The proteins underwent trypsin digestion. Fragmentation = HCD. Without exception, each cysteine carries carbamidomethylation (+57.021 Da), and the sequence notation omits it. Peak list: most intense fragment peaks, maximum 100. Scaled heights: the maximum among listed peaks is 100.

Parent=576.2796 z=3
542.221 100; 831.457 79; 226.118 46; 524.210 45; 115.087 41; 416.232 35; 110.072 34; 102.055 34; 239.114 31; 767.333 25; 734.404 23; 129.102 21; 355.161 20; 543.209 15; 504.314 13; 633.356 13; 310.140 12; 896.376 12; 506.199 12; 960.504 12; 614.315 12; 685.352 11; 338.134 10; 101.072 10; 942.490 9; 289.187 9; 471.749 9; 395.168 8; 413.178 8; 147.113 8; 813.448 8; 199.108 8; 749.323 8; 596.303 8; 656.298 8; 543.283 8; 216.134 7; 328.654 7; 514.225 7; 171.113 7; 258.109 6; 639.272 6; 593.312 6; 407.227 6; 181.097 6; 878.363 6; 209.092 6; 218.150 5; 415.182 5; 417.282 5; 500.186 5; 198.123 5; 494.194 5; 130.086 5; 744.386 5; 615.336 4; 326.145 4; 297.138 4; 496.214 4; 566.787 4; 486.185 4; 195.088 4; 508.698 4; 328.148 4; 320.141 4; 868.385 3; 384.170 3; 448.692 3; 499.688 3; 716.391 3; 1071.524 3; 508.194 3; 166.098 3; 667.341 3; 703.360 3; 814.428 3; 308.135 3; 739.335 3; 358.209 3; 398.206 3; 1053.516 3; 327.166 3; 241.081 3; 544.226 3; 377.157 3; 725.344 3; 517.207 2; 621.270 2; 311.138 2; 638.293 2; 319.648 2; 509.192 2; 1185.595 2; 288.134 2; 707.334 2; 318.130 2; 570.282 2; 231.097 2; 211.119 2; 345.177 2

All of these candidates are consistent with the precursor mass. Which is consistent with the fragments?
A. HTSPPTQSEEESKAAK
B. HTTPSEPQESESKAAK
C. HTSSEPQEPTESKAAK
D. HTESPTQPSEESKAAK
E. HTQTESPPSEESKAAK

Answer: C

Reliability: 99%
Explained peaks:
  101.072 Q immonium
  102.055 E immonium
  110.072 H immonium
  129.102 y1-H2O
  130.086 y1-NH3
  147.113 y1
  171.113 internal PT-CO
  181.097 internal PT-H2O
  198.123 internal PQ-CO
  199.108 internal PT
  211.119 a2
  216.134 internal SK
  218.150 y2
  226.118 internal PQ
  231.097 internal TE
  239.114 b2
  258.109 internal QE
  289.187 y3
  308.135 b3-H2O
  310.140 internal EPT-H2O
  311.138 b6-H2O++
  318.130 internal TES
  320.141 b6++
  326.145 b3
  327.166 internal ESK-H2O
  328.148 internal EPT
  345.177 internal ESK
  355.161 internal EPQ
  358.209 internal SKAA
  384.170 b7++
  395.168 b4-H2O
  407.227 y8-H2O++
  413.178 b4
  415.182 internal PTES
  416.232 y8++
  417.282 y4
  448.692 b8++
  471.749 y9-H2O++
  504.314 y5
  514.225 a5
  524.210 b5-H2O
  542.221 b5
  570.282 precursor-H2O+++
  593.312 y11++
  614.315 internal PTESKA
  633.356 y6
  639.272 b6
  716.391 y7-H2O
  734.404 y7
  739.335 a7
  749.323 b7-H2O
  767.333 b7
  813.448 y8-H2O
  814.428 y8-NH3
  831.457 y8
  868.385 a8
  878.363 b8-H2O
  896.376 b8
  942.490 y9-H2O
  960.504 y9
  1071.524 y10-NH3